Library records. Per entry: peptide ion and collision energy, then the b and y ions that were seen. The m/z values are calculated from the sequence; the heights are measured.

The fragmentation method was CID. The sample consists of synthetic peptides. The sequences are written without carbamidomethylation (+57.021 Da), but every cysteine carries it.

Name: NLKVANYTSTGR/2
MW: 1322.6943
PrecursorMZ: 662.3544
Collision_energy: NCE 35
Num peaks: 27
228.134 5 b2+
232.140 1 y2+
333.188 2 y3+
356.229 6 b3+
399.691 1 y7++
402.224 1 b7++
420.220 9 y4+
435.209 1 y8++
455.298 28 b4+
496.264 1 b9++
521.268 15 y5+
526.335 12 b5+
548.791 79 y10++
575.299 1 b11++
605.333 7 y11++
640.378 7 b6+
684.331 13 y6+
798.374 27 y7+
803.441 3 b7+
869.411 100 y8+
904.489 2 b8+
968.480 87 y9+
991.521 1 b9+
1092.568 1 b10+
1096.575 16 y10+
1149.590 1 b11+
1209.659 1 y11+

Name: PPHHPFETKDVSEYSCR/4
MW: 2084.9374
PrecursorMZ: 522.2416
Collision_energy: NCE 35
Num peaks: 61
157.082 1 b4+++
168.078 1 y2++
175.119 3 y1+
189.433 1 b5+++
195.113 3 b2+
211.594 1 y3++
235.119 9 b4++
238.455 1 b6+++
281.470 1 b7+++
293.126 3 y4++
315.152 2 b8+++
332.172 4 b3+
335.150 5 y2+
357.180 4 b6++
357.647 2 y5++
357.851 2 b9+++
396.193 5 b10+++
401.163 2 y6++
415.524 3 y10+++
421.701 7 b7++
429.216 14 b11+++
458.226 6 b12+++
458.538 6 y11+++
469.231 57 b4+
472.225 3 b8++
501.241 35 b13+++
507.561 11 y12+++
508.211 11 y8++
536.272 5 b9++
539.912 100 y13+++
555.595 6 b14+++
566.283 3 b5+
572.259 3 y9++
584.606 2 b15+++
585.245 43 y4+
585.598 43 y14+++
593.786 9 b10++
622.782 15 y10++
631.285 15 y15+++
643.320 9 b11++
663.635 69 y16+++
686.836 4 b12++
687.304 22 y11++
713.352 1 b6+
714.288 13 y5+
751.357 12 b13++
760.838 13 y12++
801.320 15 y6+
809.364 18 y13++
842.394 1 b7+
876.405 1 b15++
877.894 9 y14++
900.388 3 y7+
943.442 1 b8+
946.423 1 y15++
956.420 1 b16++
1015.415 3 y8+
1143.510 1 y9+
1186.564 1 b10+
1244.558 1 y10+
1520.669 1 y12+

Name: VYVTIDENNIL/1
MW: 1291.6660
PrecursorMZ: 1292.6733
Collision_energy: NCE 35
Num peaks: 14
463.255 1 b4+
473.272 1 y4+
576.339 2 b5+
602.314 1 y5+
691.366 2 b6+
717.341 3 y6+
820.409 2 b7+
830.425 2 y7+
931.473 5 y8+
934.452 3 b8+
1030.542 14 y9+
1048.495 18 b9+
1161.579 100 b10+
1193.605 1 y10+